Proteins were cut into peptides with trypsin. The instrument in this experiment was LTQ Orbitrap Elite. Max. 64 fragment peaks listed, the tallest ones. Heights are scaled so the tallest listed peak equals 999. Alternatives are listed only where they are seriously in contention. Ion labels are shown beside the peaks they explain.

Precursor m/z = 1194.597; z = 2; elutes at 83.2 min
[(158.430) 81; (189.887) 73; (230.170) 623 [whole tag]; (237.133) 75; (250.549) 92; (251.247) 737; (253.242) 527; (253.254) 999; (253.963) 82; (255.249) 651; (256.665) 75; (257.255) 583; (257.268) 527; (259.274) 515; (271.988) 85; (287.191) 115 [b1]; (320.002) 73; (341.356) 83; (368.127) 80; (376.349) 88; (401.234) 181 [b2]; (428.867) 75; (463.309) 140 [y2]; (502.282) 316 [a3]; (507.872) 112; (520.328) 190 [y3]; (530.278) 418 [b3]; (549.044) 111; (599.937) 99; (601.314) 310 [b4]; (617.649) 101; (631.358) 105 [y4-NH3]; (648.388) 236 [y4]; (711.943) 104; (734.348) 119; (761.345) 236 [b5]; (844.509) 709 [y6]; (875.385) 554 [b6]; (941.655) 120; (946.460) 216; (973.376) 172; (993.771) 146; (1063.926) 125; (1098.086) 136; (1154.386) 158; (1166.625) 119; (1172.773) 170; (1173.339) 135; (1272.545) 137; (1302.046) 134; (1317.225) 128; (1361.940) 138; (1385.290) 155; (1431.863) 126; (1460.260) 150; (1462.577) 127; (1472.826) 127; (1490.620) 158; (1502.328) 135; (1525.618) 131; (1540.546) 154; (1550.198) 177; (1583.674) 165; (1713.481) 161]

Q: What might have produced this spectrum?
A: [+229.1629]-GNEAC[+57.0215]NVTGPEGEPVQGSK[+229.1629]
How sure: very strong

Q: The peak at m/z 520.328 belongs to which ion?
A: The peak at m/z 520.328 is the ion y3, which here means the last 3 residues (GSK), charge 1+.

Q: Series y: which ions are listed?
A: y2, y3, y4 and y6.

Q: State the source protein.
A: Y-box-binding protein 1 (MGAL_10B092435, A0A8B6CIF3), residues 83 to 101 (shared; other genes: 1).